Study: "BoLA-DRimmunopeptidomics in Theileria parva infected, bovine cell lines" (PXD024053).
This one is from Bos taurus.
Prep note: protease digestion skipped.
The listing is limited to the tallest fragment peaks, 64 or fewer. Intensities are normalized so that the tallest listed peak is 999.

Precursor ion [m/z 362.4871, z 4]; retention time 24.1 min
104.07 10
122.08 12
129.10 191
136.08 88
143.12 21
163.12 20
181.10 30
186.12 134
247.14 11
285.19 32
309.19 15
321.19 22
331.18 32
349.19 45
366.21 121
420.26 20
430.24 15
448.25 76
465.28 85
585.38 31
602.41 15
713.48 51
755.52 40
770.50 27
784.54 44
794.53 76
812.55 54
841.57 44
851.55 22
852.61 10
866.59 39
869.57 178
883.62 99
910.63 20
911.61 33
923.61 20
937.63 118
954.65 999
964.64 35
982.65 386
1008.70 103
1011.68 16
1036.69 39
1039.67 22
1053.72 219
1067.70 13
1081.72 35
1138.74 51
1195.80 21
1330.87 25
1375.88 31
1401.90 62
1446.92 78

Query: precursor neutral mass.
The expression (m/z − 1.00728) × 4 evaluates to 1445.919 Da.

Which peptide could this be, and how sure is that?
AKRTKKVGIVGKY-(-0.98)
Estimated confidence: very strong, 99%
Could also be: n/a

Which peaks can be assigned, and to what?
y1 (181.10) | y2 (309.19) | y3 (366.21) | y4 (465.28) | y12 (1375.88) | b5 (585.38) | b6 (713.48) | b7 (812.55) | b8 (869.57) | b9 (982.65) | b10 (1081.72) | b11 (1138.74) | y3-NH3 (349.19) | y4-NH3 (448.25) | b7-H2O (794.53) | b8-H2O (851.55) | b9-H2O (964.64) | a8 (841.57) | a9 (954.65) | a10 (1053.72) | prec (1446.92) | KVG internal (285.19) | imm. Y (136.08)